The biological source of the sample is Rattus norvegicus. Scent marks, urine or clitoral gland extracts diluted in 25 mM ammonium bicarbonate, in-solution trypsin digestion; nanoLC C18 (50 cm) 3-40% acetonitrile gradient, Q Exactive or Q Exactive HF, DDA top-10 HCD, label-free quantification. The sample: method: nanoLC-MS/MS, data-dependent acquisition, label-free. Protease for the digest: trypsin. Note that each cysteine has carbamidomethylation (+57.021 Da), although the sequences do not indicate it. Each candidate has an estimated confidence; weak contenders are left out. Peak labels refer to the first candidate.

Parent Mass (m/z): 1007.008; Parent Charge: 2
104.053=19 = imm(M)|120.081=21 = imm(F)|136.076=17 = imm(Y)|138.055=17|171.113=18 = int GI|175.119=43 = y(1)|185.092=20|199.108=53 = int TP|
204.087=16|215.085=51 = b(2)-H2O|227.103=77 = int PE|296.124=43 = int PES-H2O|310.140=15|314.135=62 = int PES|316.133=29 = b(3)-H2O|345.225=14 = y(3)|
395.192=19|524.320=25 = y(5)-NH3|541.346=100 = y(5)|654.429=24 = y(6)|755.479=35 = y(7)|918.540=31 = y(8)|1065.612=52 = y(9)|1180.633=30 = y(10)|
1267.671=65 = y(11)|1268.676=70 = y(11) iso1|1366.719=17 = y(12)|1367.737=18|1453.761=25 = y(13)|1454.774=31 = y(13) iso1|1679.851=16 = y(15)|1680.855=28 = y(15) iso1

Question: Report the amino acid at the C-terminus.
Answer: That is arginine (R).

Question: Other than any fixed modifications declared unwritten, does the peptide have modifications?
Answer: Nope.

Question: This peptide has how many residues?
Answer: Its length is 18 residues.

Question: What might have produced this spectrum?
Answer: MTTPESVSDFYTLPVGIR, probability 99%

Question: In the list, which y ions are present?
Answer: y1, y3, y5, y6, y7, y8, y9, y10, y11, y12, y13 and y15.